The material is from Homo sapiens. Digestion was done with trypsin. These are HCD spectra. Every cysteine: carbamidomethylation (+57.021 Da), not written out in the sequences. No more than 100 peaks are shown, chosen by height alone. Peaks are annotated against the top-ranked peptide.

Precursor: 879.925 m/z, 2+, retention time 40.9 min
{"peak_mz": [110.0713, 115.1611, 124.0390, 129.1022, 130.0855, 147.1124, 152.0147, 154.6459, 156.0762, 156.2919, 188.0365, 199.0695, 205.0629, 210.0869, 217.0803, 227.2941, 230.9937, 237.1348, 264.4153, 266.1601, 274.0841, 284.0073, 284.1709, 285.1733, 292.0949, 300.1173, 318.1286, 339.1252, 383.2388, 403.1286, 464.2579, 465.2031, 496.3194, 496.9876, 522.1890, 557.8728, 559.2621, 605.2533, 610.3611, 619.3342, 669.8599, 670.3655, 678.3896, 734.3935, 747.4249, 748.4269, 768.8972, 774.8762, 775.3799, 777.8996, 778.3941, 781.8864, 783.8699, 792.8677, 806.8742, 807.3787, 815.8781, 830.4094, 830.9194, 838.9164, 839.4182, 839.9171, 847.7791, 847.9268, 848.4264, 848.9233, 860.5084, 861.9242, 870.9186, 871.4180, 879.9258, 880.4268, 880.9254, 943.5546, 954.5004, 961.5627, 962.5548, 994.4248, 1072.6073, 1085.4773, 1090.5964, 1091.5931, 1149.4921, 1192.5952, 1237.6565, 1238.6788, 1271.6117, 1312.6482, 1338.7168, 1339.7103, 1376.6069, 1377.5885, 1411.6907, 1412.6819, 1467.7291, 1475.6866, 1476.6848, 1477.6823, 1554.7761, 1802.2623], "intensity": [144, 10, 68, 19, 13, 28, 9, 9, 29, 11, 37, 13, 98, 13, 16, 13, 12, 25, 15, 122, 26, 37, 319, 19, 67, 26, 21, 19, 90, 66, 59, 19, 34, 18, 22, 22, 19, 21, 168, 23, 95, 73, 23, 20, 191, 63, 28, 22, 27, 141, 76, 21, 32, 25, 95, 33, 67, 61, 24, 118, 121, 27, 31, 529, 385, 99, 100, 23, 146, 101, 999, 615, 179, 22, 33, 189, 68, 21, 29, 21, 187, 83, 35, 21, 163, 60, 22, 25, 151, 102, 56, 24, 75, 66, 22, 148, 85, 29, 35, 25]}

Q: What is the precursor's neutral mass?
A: Applying (m/z − 1.00728) × 2 yields 1757.835 Da.

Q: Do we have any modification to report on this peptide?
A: Yes, specifically oxidation on M2.

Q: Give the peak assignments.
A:
imm. H	110.0713
y1-H2O	129.1022
y1-NH3	130.0855
y1	147.1124
int(SE-H2O)	199.0695
b2	205.0629
int(SE)	217.0803
int(VH)	237.1348
y2-H2O	266.1601
b3-H2O	274.0841
y2	284.1709
y2 isotope	285.1733
b3	292.0949
int(SET-H2O)	300.1173
int(SET)	318.1286
y3	383.2388
b4-H2O	403.1286
int(HNLV)	464.2579
y4	496.3194
b5	522.1890
b6-CH4SO	605.2533
y5	610.3611
y10++	619.3342
y11++	669.8599
y11++ isotope	670.3655
y12++	734.3935
y6	747.4249
y6 isotope	748.4269
y13-H2O++	768.8972
y13++	777.8996
y13++ isotope	778.3941
b14++	806.8742
b14++ isotope	807.3787
p-CH4SO++	847.9268
p-CH4SO++ isotope	848.4264
p-CH4SO++ 2nd isotope	848.9233
y7	860.5084
p-H2O++	870.9186
p-H2O++ isotope	871.4180
p++	879.9258
p++ isotope	880.4268
p++ 2nd isotope	880.9254
y8-H2O	943.5546
y8	961.5627
b9-H2O	994.4248
y9-H2O	1072.6073
y9	1090.5964
y9 isotope	1091.5931
b10	1149.4921
y10	1237.6565
y11	1338.7168
y11 isotope	1339.7103
b12	1376.6069
y12	1467.7291
b13	1475.6866
b13 isotope	1476.6848
b13 2nd isotope	1477.6823
y13	1554.7761

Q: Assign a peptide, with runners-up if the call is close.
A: GM[+15.9949]SETFETLHNLVHK
Confidence: high

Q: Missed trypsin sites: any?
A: It has none.

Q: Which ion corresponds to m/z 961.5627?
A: That peak, m/z 961.5627, is y8: the last 8 residues (TLHNLVHK), charge 1+.

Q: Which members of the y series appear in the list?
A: y1, y2, y3, y4, y5, y6, y7, y8, y9, y10, y11, y12 and y13.